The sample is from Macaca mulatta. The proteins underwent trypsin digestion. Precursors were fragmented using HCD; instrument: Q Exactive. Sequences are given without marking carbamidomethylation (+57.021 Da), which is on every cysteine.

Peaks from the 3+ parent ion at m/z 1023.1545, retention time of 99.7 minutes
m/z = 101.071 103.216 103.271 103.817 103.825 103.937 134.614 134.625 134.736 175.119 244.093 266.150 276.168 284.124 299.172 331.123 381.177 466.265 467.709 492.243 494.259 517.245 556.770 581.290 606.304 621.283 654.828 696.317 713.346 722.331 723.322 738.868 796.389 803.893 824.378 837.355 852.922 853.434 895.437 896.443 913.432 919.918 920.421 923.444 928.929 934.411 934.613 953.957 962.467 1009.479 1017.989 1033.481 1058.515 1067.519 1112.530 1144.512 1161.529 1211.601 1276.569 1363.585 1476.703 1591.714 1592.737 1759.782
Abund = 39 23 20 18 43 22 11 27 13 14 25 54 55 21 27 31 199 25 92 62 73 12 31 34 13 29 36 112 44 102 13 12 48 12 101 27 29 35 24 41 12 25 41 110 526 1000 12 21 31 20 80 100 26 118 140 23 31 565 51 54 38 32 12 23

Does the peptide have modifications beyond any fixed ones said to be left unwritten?
Negative.

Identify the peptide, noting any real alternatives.
LGQEGVQREDVPPADLSDQVPDTESETR (prob. 0.99)

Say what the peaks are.
imm(Q) (101.071), y1+ (175.119), int. DQ (244.093), int. PPA (266.150), y2+ (276.168), int. PAD (284.124), b3+ (299.172), int. SDQ (331.123), int. PPAD (381.177), y8++ (467.709), y4+ (492.243), int. PPADL (494.259), y9++ (517.245), b10++ (556.770), int. PPADLS (581.290), b11++ (606.304), y5+ (621.283), b12++ (654.828), y6+ (722.331), b14++ (738.868), b15++ (796.389), y7+ (837.355), b16++ (852.922), b17++ (896.443), y17-H2O++ (919.918), y17-NH3++ (920.421), y17++ (928.929), y8+ (934.411), b18++ (953.957), b19-NH3++ (1009.479), b19++ (1017.989), y9+ (1033.481), b20-H2O++ (1058.515), b20++ (1067.519), b10+ (1112.530), y10-NH3+ (1144.512), y10+ (1161.529), b11+ (1211.601), y11+ (1276.569), y12+ (1363.585), y13+ (1476.703), y14+ (1591.714), y16+ (1759.782)

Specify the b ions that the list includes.
b3, b10, b11, b12, b14, b15, b16, b17, b18, b19 and b20.

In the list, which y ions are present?
y1, y2, y4, y5, y6, y7, y8, y9, y10, y11, y12, y13, y14, y16 and y17.

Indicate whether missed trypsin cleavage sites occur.
Yes, 1; the enzyme did not cut after R8.